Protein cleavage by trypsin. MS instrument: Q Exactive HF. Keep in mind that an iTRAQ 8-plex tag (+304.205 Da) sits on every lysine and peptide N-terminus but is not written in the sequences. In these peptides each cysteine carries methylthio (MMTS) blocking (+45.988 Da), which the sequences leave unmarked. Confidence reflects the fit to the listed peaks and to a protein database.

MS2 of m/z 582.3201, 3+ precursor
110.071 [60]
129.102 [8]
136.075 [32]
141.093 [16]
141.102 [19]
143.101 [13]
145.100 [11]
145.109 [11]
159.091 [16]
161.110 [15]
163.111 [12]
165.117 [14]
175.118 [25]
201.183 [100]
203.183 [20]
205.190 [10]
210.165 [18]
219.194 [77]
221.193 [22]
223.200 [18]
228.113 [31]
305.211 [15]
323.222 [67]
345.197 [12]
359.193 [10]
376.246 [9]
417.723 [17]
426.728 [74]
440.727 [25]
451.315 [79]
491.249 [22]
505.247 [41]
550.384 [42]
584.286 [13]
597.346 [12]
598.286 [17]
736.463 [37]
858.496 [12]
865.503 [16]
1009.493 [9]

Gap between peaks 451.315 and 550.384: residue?
Observed difference: 99.069. Matching residue: valine (V). Residue mass: 99.068.

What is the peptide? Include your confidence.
{"YTSSHEWVK": 0.98}

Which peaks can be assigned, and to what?
110.071	imm H
136.075	imm Y
159.091	imm W
305.211	cleaved tag
440.727	b(5)²⁺
451.315	y(1)
505.247	b(6)²⁺
550.384	y(2)
598.286	b(7)²⁺
736.463	y(3)
865.503	y(4)
1009.493	b(6)

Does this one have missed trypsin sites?
No missed cleavages.